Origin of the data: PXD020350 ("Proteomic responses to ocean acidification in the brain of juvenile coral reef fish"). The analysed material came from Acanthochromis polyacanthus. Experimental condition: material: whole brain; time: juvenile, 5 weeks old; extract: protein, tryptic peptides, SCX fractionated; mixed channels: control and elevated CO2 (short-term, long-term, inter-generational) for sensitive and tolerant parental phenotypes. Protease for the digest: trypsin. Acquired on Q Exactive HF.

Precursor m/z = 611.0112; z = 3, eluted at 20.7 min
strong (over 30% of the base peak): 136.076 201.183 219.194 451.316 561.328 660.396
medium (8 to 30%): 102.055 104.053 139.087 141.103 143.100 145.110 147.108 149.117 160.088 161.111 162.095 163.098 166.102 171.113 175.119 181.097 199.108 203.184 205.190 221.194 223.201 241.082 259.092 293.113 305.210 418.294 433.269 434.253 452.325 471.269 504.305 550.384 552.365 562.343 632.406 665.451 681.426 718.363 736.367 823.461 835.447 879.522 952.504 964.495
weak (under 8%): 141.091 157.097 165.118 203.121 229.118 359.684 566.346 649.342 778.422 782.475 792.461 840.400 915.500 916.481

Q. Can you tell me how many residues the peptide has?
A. Length: 11 residues.

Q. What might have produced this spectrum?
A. [+304.2054]-QAGVYEPTMVK[+304.2054]
Reliability: very high, 99%

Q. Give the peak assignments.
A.
102.055	imm. E
104.053	imm. M
136.076	imm. Y
305.210	tag ion
433.269	b1
451.316	y1
504.305	b2
550.384	y2
561.328	b3
632.406	a4
660.396	b4
681.426	y3
782.475	y4
823.461	b5
879.522	y5
952.504	b6

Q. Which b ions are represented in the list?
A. b1, b2, b3, b4, b5 and b6.

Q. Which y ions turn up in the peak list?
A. y1, y2, y3, y4 and y5.

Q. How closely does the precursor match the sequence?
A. The calculated m/z is 611.0130, so the error is -2.9 ppm.